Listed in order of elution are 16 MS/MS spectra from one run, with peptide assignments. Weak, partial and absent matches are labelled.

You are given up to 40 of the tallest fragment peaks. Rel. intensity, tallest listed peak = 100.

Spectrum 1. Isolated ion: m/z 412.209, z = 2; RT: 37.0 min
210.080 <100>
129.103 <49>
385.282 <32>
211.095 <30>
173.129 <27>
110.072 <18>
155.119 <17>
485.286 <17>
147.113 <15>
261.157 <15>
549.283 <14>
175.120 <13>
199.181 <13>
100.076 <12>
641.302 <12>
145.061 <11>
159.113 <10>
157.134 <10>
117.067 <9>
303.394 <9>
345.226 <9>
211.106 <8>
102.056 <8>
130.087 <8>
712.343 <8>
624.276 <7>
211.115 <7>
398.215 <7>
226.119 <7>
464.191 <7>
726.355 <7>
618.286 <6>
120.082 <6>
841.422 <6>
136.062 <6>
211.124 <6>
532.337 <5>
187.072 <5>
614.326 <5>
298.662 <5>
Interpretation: PNDHVNK [0.75]
Measured neutral mass: 822.403 Da
Fragment assignments: y1 = 147.11, y2 = 261.16, y6 = 726.36, b4 = 464.19, y1-H2O = 129.10, y1-NH3 = 130.09, H immonium = 110.07

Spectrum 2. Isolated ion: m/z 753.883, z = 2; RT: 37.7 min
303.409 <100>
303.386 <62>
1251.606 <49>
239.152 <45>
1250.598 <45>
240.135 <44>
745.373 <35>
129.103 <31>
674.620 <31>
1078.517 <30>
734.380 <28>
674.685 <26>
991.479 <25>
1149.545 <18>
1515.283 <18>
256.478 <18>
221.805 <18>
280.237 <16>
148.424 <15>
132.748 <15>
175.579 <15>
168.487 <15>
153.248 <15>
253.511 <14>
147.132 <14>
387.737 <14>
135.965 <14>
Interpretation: QKTASQETTAAAGSR [0.90]
Calculated mass: 1505.7434 Da | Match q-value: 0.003 | Protein's organism: Drosophila melanogaster | Measured neutral mass: 1505.751 Da
Fragment assignments: y8 = 734.38, y10 = 991.48, y11 = 1078.52, y12 = 1149.55, y13 = 1250.60, b2-H2O = 239.15, b2-NH3 = 240.14, prec-NH3^2+ = 745.37, y13 isotope = 1251.61

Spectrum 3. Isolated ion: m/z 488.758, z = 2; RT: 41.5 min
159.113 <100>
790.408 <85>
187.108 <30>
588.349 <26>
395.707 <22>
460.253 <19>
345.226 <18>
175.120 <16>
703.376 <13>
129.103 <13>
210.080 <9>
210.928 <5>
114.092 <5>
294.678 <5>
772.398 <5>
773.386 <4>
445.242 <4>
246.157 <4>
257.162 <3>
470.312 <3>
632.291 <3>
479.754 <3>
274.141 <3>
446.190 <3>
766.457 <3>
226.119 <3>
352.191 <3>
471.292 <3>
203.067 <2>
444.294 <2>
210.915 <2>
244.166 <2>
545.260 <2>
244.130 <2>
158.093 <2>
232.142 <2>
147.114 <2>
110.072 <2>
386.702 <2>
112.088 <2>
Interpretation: SVSDKDVAR [0.99]
Calculated mass: 975.4985 Da | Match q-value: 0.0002 | Protein's organism: Drosophila melanogaster | Measured neutral mass: 975.501 Da
Fragment assignments: y1 = 175.12, y2 = 246.16, y3 = 345.23, y4 = 460.25, y5 = 588.35, y5^2+ = 294.68, y6 = 703.38, y6^2+ = 352.19, y7 = 790.41, y7^2+ = 395.71, y8^2+ = 445.24, b2 = 187.11, b3 = 274.14, b6 = 632.29, y1-NH3 = 158.09, y7-H2O = 772.40, y7-NH3 = 773.39, y7-H2O^2+ = 386.70, a2 = 159.11, prec-H2O^2+ = 479.75, SD internal = 203.07, DK internal = 244.13, SDKD internal = 446.19, R-NH3 immonium = 112.09

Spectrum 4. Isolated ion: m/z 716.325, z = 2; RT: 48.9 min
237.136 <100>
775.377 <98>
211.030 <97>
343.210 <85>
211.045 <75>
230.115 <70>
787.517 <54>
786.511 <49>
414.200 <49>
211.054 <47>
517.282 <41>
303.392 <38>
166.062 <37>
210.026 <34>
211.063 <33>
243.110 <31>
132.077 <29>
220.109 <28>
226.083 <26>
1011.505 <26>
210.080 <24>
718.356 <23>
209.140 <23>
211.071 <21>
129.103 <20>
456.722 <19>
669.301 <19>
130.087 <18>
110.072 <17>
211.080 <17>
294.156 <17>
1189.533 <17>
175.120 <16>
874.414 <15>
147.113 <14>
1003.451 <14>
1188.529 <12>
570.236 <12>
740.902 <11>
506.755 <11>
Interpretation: NQNAEQDNPC[Carbamidomethyl]LK isolated at M+1 [0.90]
Calculated mass: 1429.6256 Da | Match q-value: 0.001 | Protein's organism: Drosophila melanogaster | Measured neutral mass: 1430.635 Da (M+1 peak)
Fragment assignments: y1 = 147.11, y4 = 517.28, y7 = 874.41, y8 = 1003.45, y10 = 1188.53, b2 = 243.11, y1-H2O = 129.10, y1-NH3 = 130.09, b2-NH3 = 226.08, y10 isotope = 1189.53

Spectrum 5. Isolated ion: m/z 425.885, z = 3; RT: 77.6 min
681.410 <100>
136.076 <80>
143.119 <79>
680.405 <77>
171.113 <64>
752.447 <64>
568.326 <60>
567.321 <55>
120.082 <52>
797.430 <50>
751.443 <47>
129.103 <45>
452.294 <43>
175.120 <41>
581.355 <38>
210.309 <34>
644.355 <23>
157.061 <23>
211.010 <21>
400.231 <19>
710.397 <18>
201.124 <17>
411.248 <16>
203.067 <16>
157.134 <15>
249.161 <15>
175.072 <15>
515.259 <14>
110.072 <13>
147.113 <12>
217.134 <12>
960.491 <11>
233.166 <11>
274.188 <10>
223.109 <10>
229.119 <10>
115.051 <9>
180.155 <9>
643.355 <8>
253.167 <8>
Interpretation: SDIYSEGLHVR [0.99]
Calculated mass: 1274.6255 Da | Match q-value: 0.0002 | Protein's organism: Drosophila melanogaster | Measured neutral mass: 1274.633 Da
Fragment assignments: y1 = 175.12, y2 = 274.19, y3 = 411.25, y5 = 581.36, y6 = 710.40, y7 = 797.43, y8 = 960.49, b2 = 203.07, a2 = 175.07, H immonium = 110.07, Y immonium = 136.08

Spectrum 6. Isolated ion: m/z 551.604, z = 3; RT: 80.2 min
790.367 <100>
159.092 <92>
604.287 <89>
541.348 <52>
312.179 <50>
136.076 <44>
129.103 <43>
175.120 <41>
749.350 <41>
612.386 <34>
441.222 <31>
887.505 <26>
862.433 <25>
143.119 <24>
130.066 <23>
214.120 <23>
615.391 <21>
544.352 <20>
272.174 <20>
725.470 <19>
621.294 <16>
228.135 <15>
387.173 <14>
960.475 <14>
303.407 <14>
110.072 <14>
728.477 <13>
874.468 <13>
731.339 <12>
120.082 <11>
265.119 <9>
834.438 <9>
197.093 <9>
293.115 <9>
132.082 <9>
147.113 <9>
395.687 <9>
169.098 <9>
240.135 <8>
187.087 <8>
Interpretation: KEYEAAGIWYEHR isolated at M+1 [0.99]
Calculated mass: 1650.7791 Da | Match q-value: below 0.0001 | Measured neutral mass: 1651.790 Da (M+1 peak)
Fragment assignments: y1 = 175.12, y2 = 312.18, y3 = 441.22, y4 = 604.29, y5 = 790.37, y5^2+ = 395.69, y7 = 960.48, b5 = 621.29, b7 = 749.35, b8 = 862.43, y5-NH3^2+ = 387.17, b2-H2O = 240.14, b7-H2O = 731.34, a8 = 834.44, EY-CO internal = 265.12, EY internal = 293.12, H immonium = 110.07, Y immonium = 136.08, W immonium = 159.09

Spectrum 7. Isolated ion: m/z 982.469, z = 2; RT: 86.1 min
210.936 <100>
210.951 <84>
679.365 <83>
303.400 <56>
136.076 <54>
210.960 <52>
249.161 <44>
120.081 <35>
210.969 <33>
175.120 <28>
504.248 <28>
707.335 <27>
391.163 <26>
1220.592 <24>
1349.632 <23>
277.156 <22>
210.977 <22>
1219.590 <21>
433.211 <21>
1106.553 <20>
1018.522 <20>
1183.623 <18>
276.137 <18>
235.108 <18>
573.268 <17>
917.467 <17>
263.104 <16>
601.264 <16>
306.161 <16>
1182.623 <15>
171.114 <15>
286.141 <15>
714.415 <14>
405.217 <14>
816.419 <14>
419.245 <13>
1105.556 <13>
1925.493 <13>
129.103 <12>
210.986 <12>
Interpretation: YLSSYENSTTHPYIMR isolated at M+2 [0.95]
Calculated mass: 1960.8989 Da | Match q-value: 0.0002 | Protein's organism: Drosophila melanogaster | Measured neutral mass: 1962.923 Da (M+2 peak)
Fragment assignments: y1 = 175.12, y2 = 306.16, y3 = 419.25, y5 = 679.37, y6 = 816.42, y7 = 917.47, y8 = 1018.52, y9 = 1105.56, y10 = 1219.59, b2 = 277.16, b4-H2O = 433.21, a2 = 249.16, Y immonium = 136.08, y9 isotope = 1106.55, y10 isotope = 1220.59

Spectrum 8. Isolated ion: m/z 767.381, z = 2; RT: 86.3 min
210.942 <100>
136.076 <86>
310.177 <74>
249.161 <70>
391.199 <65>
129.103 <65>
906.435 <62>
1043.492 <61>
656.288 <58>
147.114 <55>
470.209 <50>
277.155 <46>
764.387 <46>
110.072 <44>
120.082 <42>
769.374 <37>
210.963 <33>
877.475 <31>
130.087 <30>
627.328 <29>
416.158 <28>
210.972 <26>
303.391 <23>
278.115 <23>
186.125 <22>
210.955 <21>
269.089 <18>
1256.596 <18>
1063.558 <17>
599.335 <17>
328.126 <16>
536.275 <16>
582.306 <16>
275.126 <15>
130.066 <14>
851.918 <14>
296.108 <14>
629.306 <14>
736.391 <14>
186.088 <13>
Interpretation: LYNVHHIWC[Carbamidomethyl]YK isolated at M+1 [0.99]
Calculated mass: 1531.7394 Da | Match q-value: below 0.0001 | Protein's organism: Drosophila melanogaster | Measured neutral mass: 1532.747 Da (M+1 peak)
Fragment assignments: y1 = 147.11, y2 = 310.18, y3 = 470.21, y4 = 656.29, y5 = 769.37, y6 = 906.44, y7 = 1043.49, y9 = 1256.60, b2 = 277.16, b3 = 391.20, b5 = 627.33, b6 = 764.39, b7 = 877.48, b8 = 1063.56, y1-H2O = 129.10, y1-NH3 = 130.09, a2 = 249.16, a5 = 599.34, a6 = 736.39, HH internal = 275.13, YN internal = 278.12, H immonium = 110.07, Y immonium = 136.08

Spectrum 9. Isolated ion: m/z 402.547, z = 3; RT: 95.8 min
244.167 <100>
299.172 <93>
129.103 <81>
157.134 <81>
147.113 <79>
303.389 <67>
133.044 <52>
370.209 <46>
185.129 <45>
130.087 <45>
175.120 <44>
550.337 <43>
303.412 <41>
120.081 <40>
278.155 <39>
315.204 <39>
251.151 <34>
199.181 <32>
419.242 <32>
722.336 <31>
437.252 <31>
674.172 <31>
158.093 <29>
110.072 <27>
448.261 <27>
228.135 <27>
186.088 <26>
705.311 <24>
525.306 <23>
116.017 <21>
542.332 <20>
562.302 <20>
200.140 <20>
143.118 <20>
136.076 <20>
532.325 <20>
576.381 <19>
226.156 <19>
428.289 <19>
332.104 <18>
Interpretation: ALNALC[Carbamidomethyl]NGLMK isolated at M+1 [0.99]
Calculated mass: 1203.6104 Da | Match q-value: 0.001 | Protein's organism: Drosophila melanogaster | Measured neutral mass: 1204.619 Da (M+1 peak)
Fragment assignments: y1 = 147.11, y2 = 278.16, y4 = 448.26, y5 = 562.30, y6 = 722.34, b2 = 185.13, b3 = 299.17, b4 = 370.21, y1-H2O = 129.10, y1-NH3 = 130.09, y6-NH3 = 705.31, a2 = 157.13, C[Carbamidomethyl]NG internal = 332.10, C(cam) immonium = 133.04

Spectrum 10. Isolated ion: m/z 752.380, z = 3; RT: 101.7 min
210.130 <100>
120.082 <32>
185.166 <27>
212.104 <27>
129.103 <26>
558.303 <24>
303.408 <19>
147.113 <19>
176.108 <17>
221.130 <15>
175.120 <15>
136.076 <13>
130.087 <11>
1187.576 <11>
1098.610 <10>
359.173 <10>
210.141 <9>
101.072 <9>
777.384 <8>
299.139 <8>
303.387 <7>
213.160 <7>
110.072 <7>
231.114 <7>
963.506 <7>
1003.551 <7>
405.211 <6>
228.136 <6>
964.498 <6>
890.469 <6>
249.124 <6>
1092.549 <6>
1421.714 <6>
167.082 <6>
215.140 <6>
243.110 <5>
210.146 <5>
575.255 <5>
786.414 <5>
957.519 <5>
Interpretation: FTTNQQLTDLENFNKANGAK isolated at M+1 [0.90]
Calculated mass: 2253.1026 Da | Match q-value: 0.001 | Protein's organism: Drosophila melanogaster | Measured neutral mass: 2254.118 Da (M+1 peak)
Fragment assignments: y1 = 147.11, y9 = 963.51, y10 = 1092.55, y13 = 1421.71, b2 = 249.12, y1-H2O = 129.10, y1-NH3 = 130.09, b2-H2O = 231.11, a2 = 221.13, ANG internal = 243.11, Q immonium = 101.07, F immonium = 120.08

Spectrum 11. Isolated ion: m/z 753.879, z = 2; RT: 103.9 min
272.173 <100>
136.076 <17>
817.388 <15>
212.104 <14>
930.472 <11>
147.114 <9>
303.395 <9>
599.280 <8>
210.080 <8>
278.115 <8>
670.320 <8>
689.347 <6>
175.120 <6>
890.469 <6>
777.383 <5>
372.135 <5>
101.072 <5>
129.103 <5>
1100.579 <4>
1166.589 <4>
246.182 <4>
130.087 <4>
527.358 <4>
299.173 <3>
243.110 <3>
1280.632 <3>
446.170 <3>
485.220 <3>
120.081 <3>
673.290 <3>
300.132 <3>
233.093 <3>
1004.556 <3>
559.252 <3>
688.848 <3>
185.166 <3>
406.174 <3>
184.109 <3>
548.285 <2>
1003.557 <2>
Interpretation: YNQGLLFAPDDPR isolated at M+1 [0.99]
Calculated mass: 1504.7310 Da | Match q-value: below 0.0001 | Protein's organism: Drosophila melanogaster | Measured neutral mass: 1505.743 Da (M+1 peak)
Fragment assignments: y1 = 175.12, y2 = 272.17, y5 = 599.28, y6 = 670.32, y7 = 817.39, y8 = 930.47, y10 = 1100.58, b2 = 278.12, b3 = 406.17, b4-NH3 = 446.17, b5-NH3 = 559.25, NQ internal = 243.11, QGL internal = 299.17, NQG internal = 300.13, Q immonium = 101.07, F immonium = 120.08, Y immonium = 136.08

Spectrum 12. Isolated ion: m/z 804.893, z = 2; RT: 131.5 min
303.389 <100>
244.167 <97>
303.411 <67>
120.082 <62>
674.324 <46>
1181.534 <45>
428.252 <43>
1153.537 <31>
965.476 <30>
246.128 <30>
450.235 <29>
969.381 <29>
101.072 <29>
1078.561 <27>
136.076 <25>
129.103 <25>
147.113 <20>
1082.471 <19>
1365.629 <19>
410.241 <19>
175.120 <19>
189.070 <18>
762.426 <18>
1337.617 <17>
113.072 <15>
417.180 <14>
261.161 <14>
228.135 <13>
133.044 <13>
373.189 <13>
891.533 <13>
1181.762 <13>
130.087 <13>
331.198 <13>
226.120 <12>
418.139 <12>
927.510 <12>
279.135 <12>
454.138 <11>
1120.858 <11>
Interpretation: GMNDLLGMDLVPSPK with a sodium ion in place of a proton (+21.982 Da) (unlocalised) [0.90]
Protein's organism: Drosophila melanogaster | Measured neutral mass: 1607.771 Da
Fragment assignments: y1 = 147.11, y2 = 244.17, y3 = 331.20, y4 = 428.25, y9 = 965.48, y10 = 1078.56, b2 = 189.07, b4 = 418.14, b9 = 969.38, b10 = 1082.47, b11 = 1181.53, b13 = 1365.63, y1-H2O = 129.10, y1-NH3 = 130.09, y4-H2O = 410.24, a11 = 1153.54, a13 = 1337.62

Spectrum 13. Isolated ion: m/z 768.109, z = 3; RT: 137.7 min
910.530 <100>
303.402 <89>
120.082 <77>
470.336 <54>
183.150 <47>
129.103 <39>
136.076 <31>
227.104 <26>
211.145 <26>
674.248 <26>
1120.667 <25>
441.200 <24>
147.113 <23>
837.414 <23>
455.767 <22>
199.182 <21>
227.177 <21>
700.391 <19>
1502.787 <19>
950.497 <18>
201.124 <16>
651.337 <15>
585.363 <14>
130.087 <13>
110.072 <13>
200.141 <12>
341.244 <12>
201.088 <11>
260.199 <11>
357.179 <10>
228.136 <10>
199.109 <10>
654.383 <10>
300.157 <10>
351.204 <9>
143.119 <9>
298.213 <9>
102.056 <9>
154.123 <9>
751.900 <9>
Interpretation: ILAAGLDVTTPEPLPIDDPLLK isolated at M+1 [0.90]
Calculated mass: 2300.2879 Da | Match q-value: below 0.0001 | Measured neutral mass: 2301.305 Da (M+1 peak)
Fragment assignments: y1 = 147.11, y2 = 260.20, y4 = 470.34, y5 = 585.36, y6 = 700.39, y8 = 910.53, y8^2+ = 455.77, y10 = 1120.67, b2 = 227.18, b3 = 298.21, b7 = 654.38, y1-H2O = 129.10, y1-NH3 = 130.09, a2 = 199.18, TTP internal = 300.16, AGLD internal = 357.18, PIDD internal = 441.20, PLPIDD internal = 651.34, E immonium = 102.06

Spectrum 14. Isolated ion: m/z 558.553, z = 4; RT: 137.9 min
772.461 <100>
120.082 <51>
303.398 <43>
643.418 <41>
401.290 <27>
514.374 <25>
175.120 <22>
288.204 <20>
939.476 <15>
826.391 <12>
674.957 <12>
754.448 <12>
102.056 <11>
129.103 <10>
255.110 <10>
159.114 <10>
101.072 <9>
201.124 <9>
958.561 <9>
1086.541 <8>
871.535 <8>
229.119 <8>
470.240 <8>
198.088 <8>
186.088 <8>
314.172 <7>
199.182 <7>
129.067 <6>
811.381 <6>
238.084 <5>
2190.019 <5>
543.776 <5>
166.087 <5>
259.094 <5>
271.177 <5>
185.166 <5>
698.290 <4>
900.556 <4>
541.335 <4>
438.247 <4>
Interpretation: KTAHC[Carbamidomethyl]IDLFGQSVEELLLR isolated at M+2 [0.99]
Calculated mass: 2228.1623 Da | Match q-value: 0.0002 | Measured neutral mass: 2230.183 Da (M+2 peak)
Fragment assignments: y1 = 175.12, y2 = 288.20, y3 = 401.29, y4 = 514.37, y5 = 643.42, y6 = 772.46, y7 = 871.54, y8 = 958.56, b4 = 438.25, b7 = 826.39, b8 = 939.48, b8^2+ = 470.24, b9 = 1086.54, b9^2+ = 543.78, y2-NH3 = 271.18, y6-H2O = 754.45, GQ internal = 186.09, ID-CO internal = 201.12, ID internal = 229.12, EE internal = 259.09, Q immonium = 101.07, E immonium = 102.06, F immonium = 120.08

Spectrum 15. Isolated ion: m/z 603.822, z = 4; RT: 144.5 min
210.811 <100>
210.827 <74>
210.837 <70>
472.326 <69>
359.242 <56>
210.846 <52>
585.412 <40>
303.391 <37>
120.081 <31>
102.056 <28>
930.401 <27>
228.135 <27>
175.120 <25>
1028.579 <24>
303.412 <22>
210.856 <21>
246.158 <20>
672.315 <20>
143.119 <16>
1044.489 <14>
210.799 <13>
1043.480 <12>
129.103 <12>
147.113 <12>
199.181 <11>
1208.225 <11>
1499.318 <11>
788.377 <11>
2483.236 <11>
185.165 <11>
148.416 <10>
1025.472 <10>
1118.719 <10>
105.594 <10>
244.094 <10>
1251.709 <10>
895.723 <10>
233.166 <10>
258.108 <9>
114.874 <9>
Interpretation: AVGC[Carbamidomethyl]GQVEELIVQAENELILAR isolated at M+1 [0.85]
Calculated mass: 2410.2526 Da | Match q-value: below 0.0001 | Protein's organism: Drosophila melanogaster | Measured neutral mass: 2411.259 Da (M+1 peak)
Fragment assignments: y1 = 175.12, y2 = 246.16, y3 = 359.24, y4 = 472.33, y5 = 585.41, y9 = 1028.58, b3 = 228.14, b7 = 672.32, b9 = 930.40, b10 = 1043.48, b10-H2O = 1025.47, a2 = 143.12, E immonium = 102.06, b10 isotope = 1044.49

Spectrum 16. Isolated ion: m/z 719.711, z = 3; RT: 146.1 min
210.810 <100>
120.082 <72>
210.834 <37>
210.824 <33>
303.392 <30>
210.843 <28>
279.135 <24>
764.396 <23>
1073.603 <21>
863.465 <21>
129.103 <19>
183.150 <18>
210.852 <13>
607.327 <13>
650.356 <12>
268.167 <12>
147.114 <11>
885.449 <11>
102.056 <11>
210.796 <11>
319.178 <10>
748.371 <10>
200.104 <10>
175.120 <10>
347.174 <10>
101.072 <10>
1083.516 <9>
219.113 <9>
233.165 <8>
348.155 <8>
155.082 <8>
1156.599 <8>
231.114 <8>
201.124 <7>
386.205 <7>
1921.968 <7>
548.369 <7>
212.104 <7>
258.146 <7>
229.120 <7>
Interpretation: AGAFIFAEFEPIVNFVEQK isolated at M+1 [0.90]
Calculated mass: 2155.0990 Da | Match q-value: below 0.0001 | Protein's organism: Drosophila melanogaster | Measured neutral mass: 2156.111 Da (M+1 peak)
Fragment assignments: y1 = 147.11, y5 = 650.36, y6 = 764.40, y7 = 863.47, y9 = 1073.60, b3 = 200.10, b4 = 347.17, b6 = 607.33, b10 = 1083.52, y1-H2O = 129.10, y2-NH3 = 258.15, y3-H2O = 386.21, a2 = 101.07, a4 = 319.18, FAE internal = 348.16, E immonium = 102.06, F immonium = 120.08

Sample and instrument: organism=Drosophila melanogaster. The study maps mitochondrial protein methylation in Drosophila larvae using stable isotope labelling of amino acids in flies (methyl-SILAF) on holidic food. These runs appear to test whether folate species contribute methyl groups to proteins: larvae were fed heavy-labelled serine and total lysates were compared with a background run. Proteolysis: trypsin. Spectra were acquired by HCD fragmentation.